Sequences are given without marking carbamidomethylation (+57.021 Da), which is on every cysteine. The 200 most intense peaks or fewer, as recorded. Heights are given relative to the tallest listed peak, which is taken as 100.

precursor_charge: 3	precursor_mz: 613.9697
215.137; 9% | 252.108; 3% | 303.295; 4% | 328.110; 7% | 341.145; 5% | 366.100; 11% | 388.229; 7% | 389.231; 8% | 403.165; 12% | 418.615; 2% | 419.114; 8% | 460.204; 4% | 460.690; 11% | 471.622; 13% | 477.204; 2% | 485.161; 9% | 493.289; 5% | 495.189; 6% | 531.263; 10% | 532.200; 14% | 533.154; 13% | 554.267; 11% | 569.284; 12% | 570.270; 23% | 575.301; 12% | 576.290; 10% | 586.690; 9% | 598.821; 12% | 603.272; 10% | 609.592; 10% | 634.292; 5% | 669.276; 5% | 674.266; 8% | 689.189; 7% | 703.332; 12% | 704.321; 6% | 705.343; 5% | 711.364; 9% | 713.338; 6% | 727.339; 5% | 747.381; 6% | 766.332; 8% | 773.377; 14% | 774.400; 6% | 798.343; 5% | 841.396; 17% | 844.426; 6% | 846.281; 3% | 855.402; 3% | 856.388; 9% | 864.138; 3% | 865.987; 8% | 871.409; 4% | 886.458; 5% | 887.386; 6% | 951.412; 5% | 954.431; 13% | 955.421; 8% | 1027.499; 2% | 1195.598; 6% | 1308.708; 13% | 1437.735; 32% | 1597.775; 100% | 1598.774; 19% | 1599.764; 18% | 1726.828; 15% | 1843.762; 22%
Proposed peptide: IECEIKINHEGEVNR
Assignment confidence: very strong, 99%
Not ruled out: none
Modified residues: only the fixed ones
Bond coverage: 9 of 14
Protein match: Histone-binding protein RBBP7 (Rbbp7, Q60973)
Location: 114-128
Taxon: Mus musculus
Neutral mass: 1838.887 Da
Stretches of unproven order: N8-H9, E10-E12, V13-R15
What each peak is: 215.137 (a2) | 252.108 (internal NH) | 388.229 (y3) | 403.165 (b3) | 532.200 (b4) | 569.284 (b9(2+)) | 703.332 (y6) | 773.377 (b6) | 855.402 (y14-NH3(2+)) | 886.458 (b7) | 954.431 (y8) | 1195.598 (y10) | 1308.708 (y11) | 1437.735 (y12) | 1597.775 (y13) | 1598.774 (y13 M+1) | 1599.764 (y13 M+2) | 1726.828 (y14)

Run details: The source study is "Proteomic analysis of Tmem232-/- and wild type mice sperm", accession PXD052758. Sample origin: Mus musculus. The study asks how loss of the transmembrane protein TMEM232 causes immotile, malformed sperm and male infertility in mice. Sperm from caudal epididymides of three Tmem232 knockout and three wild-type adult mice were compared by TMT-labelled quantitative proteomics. Experimental condition: material: sperm from caudal epididymis; time: 8 weeks old; multiplexed genotypes: Tmem232 knockout and wild type. Peptides were generated by digestion with trypsin. Spectrometer: timsTOF Pro. These are deconvoluted peaks, so an ion of higher charge, the precursor included, can appear at its 1+ m/z.